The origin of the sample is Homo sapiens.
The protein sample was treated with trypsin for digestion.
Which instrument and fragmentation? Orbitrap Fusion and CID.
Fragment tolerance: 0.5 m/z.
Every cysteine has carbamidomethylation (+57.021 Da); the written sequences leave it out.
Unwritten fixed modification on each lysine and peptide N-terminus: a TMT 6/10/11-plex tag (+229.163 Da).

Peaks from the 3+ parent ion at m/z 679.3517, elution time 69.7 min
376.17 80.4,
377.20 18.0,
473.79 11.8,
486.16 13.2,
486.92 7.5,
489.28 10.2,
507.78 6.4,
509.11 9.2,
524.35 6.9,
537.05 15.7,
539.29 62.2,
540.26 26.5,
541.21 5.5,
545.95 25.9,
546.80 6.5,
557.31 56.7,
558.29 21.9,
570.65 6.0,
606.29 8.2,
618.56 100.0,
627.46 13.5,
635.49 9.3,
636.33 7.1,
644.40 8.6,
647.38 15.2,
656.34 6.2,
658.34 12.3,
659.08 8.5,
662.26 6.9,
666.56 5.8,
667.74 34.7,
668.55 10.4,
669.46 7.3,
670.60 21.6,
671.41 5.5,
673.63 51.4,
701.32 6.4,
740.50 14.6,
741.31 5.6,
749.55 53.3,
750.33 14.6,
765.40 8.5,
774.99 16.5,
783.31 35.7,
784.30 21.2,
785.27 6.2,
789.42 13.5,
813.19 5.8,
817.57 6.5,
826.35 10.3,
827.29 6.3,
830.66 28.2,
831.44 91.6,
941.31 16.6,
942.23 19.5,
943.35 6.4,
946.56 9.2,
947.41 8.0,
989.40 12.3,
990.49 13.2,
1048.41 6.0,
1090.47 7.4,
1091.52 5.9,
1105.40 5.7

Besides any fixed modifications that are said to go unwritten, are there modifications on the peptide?
Negative.

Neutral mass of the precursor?
Neutral mass: 2035.033 Da; formula: (m/z − 1.00728) × 3.

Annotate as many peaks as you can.
y1 +K = 376.17; y2 +Y = 539.29; y4 +DE = 783.31; y5 +Y = 946.56; y5^2 = 473.79; y6^2 +T = 524.35; y7^2 +Y = 606.29; y8^2 +T = 656.34; b3 +NNV = 557.31; b6 +PAT = 826.35; b7 +Y = 989.40; b8 +T = 1090.47; b8^2 = 545.95; b9^2 +Y = 627.46; b11^2 +DE = 749.55; y4-H2O = 765.40; y8-H2O^2 = 647.38; b7-H2O^2 = 486.16; b9-H2O^2 = 618.56; y10^2 or b11-H2O^2 = 740.50; precursor-H2O^3 = 673.63; y1 M+1 = 377.20; b3 M+1 = 558.29; y4 M+1 = 784.30; b6 M+1 = 827.29; b8 M+1 = 1091.52

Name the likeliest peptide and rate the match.
NNVPATYTYDEYK
Estimated confidence: very high

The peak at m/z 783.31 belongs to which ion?
That peak, m/z 783.31, is y4: the last 4 residues (DEYK), charge 1+.

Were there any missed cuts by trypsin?
Missed cleavages: none.